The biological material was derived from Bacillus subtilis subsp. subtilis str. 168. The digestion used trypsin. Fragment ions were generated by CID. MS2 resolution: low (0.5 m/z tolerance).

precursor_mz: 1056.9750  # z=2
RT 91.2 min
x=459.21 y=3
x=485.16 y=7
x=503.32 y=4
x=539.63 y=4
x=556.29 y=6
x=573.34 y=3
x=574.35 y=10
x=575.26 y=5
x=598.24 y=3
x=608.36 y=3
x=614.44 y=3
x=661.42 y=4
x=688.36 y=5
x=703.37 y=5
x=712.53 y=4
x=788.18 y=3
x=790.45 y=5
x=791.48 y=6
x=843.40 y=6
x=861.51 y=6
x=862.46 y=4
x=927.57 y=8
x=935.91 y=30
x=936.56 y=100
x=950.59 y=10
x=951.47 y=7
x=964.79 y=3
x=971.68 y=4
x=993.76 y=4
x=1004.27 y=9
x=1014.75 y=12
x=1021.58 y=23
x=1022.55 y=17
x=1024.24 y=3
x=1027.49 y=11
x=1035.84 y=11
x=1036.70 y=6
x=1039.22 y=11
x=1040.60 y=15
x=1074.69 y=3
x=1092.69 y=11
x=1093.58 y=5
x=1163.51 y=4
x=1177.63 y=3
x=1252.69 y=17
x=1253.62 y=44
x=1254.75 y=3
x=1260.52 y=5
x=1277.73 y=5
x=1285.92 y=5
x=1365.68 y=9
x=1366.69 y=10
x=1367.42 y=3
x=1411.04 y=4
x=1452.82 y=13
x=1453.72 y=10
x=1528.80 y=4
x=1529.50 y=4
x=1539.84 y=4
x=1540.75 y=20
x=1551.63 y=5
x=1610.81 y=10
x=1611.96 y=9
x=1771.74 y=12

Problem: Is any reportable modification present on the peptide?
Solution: Yes, carbamidomethylation on C9, carbamidomethylation on C12 and carbamidomethylation on C16.

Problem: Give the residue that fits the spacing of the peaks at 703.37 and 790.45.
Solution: Gap 87.08: serine (S), residue mass 87.03.

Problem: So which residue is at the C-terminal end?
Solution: Lysine, written K.

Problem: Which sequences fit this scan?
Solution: ELPYASSLC(+57.02)AAC(+57.02)SEAC(+57.02)PVK
Assignment confidence: confident
Not ruled out: nothing close

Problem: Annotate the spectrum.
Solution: 935.91 -> y17++, 1021.58 -> y9 or b9, 1252.69 -> y11, 1452.82 -> y13, 1092.69 -> y10 or b10, 1610.81 -> y15 or b15, 950.59 -> y8, 574.35 -> y5 or b5, 1453.72 -> y13 13C, 1365.68 -> y12, 951.47 -> y8 13C, 843.40 -> b8-H2O, 861.51 -> b8, 790.45 -> y7, 703.37 -> y6, 661.42 -> b6, 862.46 -> b8 13C, 1163.51 -> b11

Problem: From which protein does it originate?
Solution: Lactate utilization protein B (lutB, O07021), residues 358 to 376.